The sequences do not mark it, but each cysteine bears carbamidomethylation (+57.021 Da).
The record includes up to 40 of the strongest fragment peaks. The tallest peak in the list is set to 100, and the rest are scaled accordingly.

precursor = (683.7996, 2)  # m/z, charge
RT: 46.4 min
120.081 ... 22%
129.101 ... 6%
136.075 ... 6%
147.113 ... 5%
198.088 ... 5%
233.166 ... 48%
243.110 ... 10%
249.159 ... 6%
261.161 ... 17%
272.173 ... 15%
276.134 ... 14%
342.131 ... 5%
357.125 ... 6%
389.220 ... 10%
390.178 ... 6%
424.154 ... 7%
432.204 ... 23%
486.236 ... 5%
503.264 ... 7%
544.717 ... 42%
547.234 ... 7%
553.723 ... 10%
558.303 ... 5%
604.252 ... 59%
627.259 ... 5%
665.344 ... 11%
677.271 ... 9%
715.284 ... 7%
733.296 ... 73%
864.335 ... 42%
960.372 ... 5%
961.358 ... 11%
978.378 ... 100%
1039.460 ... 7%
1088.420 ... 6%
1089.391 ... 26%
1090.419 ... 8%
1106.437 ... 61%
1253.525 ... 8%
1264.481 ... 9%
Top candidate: LFQNMEGDCPR
Match probability: 99%
Mods: only the fixed ones
Calculated mass: 1365.5806 Da
Mass error: +3.0 ppm
Bond coverage: 9 of 10
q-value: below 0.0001
Order not shown by the fragments: P10-R11
Peaks accounted for: {"immonium F": 120.081, "a2": 233.166, "internal QN": 243.110, "b2": 261.161, "y2": 272.173, "internal FQ": 276.134, "b3": 389.220, "internal FQN": 390.178, "y7-NH3²⁺": 424.154, "y3": 432.204, "b4-NH3": 486.236, "b4": 503.264, "y9-H2O²⁺": 544.717, "y4": 547.234, "y9²⁺": 553.723, "y5": 604.252, "y10²⁺": 627.259, "y6-H2O": 715.284, "y6": 733.296, "y7": 864.335, "y8-H2O": 960.372, "y8-NH3": 961.358, "y8": 978.378, "y9-H2O": 1088.420, "y9": 1106.437}

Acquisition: enzyme=trypsin. The mass spectrometer used was Orbitrap Fusion Lumos, with HCD as the fragmentation method.